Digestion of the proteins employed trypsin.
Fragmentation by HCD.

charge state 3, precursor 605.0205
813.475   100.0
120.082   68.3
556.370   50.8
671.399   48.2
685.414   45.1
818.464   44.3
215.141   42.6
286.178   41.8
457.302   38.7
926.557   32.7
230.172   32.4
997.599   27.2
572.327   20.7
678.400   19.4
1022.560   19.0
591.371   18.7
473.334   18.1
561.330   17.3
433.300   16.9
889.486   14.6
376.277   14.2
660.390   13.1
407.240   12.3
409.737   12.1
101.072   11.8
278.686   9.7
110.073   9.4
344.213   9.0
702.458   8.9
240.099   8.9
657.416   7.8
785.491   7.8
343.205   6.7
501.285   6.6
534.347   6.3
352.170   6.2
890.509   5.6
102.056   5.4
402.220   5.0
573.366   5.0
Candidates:
1. (tmt)-GDVAVFFGLSGTGK(tmt), probability 0.99
Modifications: a TMT 6/10/11-plex tag on the N-terminus and a TMT 6/10/11-plex tag on K14
Share of listed intensity explained: 39%
Precursor neutral mass: 1812.040 Da
Peaks accounted for:
120.082: immonium F
230.172: whole tag
352.170: int(FFG)
376.277: y1
402.220: b2
433.300: y2
501.285: b3
534.347: y3
572.327: b4
573.366: y4-H2O
591.371: y4
660.390: y5-H2O
671.399: b5
678.400: y5
818.464: b6
1022.560: b8